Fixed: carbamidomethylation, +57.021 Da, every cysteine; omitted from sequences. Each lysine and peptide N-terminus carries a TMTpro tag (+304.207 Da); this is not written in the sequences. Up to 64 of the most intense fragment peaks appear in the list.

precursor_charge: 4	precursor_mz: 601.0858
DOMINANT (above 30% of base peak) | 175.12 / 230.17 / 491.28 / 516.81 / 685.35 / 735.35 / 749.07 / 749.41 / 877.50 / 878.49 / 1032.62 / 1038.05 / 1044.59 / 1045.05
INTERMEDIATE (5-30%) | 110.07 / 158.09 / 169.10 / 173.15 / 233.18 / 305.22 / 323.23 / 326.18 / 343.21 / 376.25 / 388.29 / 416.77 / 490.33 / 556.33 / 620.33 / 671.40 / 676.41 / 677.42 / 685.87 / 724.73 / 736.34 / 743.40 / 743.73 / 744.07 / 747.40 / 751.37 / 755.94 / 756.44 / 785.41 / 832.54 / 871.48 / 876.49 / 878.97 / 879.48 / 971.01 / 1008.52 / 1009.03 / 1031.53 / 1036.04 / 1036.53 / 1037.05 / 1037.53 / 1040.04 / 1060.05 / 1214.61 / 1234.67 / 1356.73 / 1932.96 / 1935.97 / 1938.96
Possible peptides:
1. ADEDKSDAEGKPAR (99%)
Elemental formula: C83[13C]21H172N22[15N]6O35
Monoisotopic mass: 2400.3067 Da
Organism: Mus musculus
Residues the ladder does not order: S6-D7, A8-E9, G10-K11, P12-A13
Fragment annotation:
y1+ 175.12
y3+ 343.21
y5+ 832.54
y5++ 416.77
y7+ 1032.62
y7++ 516.81
y9+ 1234.67
y10+++ 556.33
b1+ 376.25
b2+ 491.28
b3+ 620.33
b4+ 735.35
b7++ 685.35
b9++ 785.41
y1-NH3+ 158.09
y3-NH3+ 326.18
cleaved tag 305.22

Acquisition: Species of origin: Mus musculus. Experimental condition: material: medial prefrontal cortex. Proteins were subjected to digestion with trypsin. MS/MS acquired on Orbitrap Fusion Lumos.